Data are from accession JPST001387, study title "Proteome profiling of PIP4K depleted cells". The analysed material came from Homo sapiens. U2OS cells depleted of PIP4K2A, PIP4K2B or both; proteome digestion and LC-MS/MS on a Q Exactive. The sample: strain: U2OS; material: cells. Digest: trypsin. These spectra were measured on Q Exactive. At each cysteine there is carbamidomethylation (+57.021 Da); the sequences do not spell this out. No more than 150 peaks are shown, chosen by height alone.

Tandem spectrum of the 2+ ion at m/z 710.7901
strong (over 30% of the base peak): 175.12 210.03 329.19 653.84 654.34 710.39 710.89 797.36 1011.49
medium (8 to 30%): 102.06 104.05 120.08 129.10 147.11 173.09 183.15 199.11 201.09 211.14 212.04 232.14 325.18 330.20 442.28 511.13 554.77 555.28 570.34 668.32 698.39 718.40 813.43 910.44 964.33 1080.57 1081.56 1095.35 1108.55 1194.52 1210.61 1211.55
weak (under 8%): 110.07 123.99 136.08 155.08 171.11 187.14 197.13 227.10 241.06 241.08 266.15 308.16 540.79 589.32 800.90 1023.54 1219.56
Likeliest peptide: unassigned
Neutral mass: 1419.566 Da